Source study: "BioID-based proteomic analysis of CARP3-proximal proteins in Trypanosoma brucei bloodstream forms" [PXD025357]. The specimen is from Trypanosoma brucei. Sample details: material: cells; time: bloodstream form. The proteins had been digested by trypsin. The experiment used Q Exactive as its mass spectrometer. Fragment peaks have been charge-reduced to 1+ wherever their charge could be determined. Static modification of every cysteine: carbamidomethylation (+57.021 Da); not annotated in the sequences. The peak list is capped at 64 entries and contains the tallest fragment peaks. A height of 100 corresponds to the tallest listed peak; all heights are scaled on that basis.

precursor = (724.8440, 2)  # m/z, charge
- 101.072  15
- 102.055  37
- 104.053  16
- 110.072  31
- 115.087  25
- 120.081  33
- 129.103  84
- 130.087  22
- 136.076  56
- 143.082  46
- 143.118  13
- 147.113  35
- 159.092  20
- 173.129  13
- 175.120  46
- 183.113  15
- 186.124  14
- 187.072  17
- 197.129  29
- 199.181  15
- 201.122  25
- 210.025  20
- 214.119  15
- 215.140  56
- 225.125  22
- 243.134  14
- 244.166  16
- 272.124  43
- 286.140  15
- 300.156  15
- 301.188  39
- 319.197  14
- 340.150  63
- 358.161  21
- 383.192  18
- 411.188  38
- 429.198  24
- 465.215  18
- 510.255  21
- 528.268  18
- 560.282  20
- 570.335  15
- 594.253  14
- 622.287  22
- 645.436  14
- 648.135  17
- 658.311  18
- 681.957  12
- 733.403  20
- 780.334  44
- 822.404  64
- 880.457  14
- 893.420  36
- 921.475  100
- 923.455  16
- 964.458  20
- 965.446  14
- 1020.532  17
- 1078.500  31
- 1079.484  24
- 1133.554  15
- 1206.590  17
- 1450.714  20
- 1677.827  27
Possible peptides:
- AAEVNALWECGTK [almost certain]
Modifications: only the fixed ones | Chemical formula: C62H97N17O21S | Precursor mass error: -2.2 ppm | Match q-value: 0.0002 | Taxon: Trypanosoma brucei | Order not fixed by the main ion series: C10-T12
Peak identities:
- 101.072  15 (none)
- 102.055  37 (immonium E)
- 104.053  16 (none)
- 110.072  31 (none)
- 115.087  25 (a2)
- 120.081  33 (none)
- 129.103  84 (y1-H2O)
- 130.087  22 (y1-NH3)
- 136.076  56 (none)
- 143.082  46 (b2)
- 143.118  13 (none)
- 147.113  35 (y1)
- 159.092  20 (immonium W)
- 173.129  13 (none)
- 175.120  46 (none)
- 183.113  15 (none)
- 186.124  14 (none)
- 187.072  17 (none)
- 197.129  29 (none)
- 199.181  15 (none)
- 201.122  25 (none)
- 210.025  20 (none)
- 214.119  15 (none)
- 215.140  56 (none)
- 225.125  22 (none)
- 243.134  14 (none)
- 244.166  16 (none)
- 272.124  43 (b3)
- 286.140  15 (none)
- 300.156  15 (int(AEV))
- 301.188  39 (none)
- 319.197  14 (none)
- 340.150  63 (none)
- 358.161  21 (none)
- 383.192  18 (none)
- 411.188  38 (none)
- 429.198  24 (none)
- 465.215  18 (y4)
- 510.255  21 (none)
- 528.268  18 (none)
- 560.282  20 (none)
- 570.335  15 (none)
- 594.253  14 (y5)
- 622.287  22 (none)
- 645.436  14 (none)
- 648.135  17 (none)
- 658.311  18 (none)
- 681.957  12 (none)
- 733.403  20 (none)
- 780.334  44 (y6)
- 822.404  64 (none)
- 880.457  14 (none)
- 893.420  36 (y7)
- 921.475  100 (none)
- 923.455  16 (none)
- 964.458  20 (y8)
- 965.446  14 (none)
- 1020.532  17 (none)
- 1078.500  31 (y9)
- 1079.484  24 (none)
- 1133.554  15 (none)
- 1206.590  17 (none)
- 1450.714  20 (none)
- 1677.827  27 (none)